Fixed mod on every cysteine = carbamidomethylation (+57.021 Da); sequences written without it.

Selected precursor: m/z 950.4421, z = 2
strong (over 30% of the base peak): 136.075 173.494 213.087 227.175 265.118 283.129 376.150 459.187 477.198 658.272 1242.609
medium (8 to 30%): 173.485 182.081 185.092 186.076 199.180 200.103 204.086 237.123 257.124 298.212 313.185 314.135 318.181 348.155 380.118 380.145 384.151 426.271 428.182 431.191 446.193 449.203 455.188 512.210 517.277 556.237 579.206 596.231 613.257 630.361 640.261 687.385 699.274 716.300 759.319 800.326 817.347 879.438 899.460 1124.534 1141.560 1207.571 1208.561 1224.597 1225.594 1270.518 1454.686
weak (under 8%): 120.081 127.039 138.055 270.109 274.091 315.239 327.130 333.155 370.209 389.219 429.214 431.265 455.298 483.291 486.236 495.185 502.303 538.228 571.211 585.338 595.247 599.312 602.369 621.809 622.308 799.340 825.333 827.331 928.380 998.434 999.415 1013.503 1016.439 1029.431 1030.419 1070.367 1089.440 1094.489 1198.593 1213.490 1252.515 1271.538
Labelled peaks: {"182.081": "y1", "283.129": "y2", "446.193": "y3", "658.272": "y5", "759.319": "y6", "1213.490": "y10", "1270.518": "y11", "227.175": "b2", "298.212": "b3", "426.271": "b4", "483.291": "b5", "630.361": "b6", "687.385": "b7", "899.460": "b9", "1013.503": "b10", "1141.560": "b11", "1242.609": "b12", "1454.686": "b14", "265.118": "y2-H2O", "428.182": "y3-H2O", "640.261": "y5-H2O", "1252.515": "y11-H2O", "1124.534": "b11-NH3", "1224.597": "b12-H2O", "1225.594": "b12-NH3", "199.180": "a2", "455.298": "a5", "602.369": "a6", "185.092": "internal PD-CO", "200.103": "internal AQ", "213.087": "internal PD", "257.124": "internal AQG", "270.109": "internal GPD", "313.185": "internal LAQ", "314.135": "internal TPD", "327.130": "internal PDN", "333.155": "internal QGF", "370.209": "internal LAQG", "376.150": "internal PDY", "380.145": "internal DYT", "384.151": "internal GPDN", "455.188": "internal PDNQ", "477.198": "internal TPDY", "556.237": "internal PDNQT", "120.081": "imm F", "136.075": "imm Y"}
Proposed sequence: ILAQGFGPDNQTPDYTY - very strong
Molecular formula: C86H122N20O29; Calculated monoisotopic mass: 1898.8687 Da; Matched intensity: 64%; Backbone bonds with an ion: 13 of 16; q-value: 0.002

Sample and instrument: Protein digestion was performed with trypsin. The measurements used Orbitrap Fusion as the mass spectrometer and HCD for fragmentation.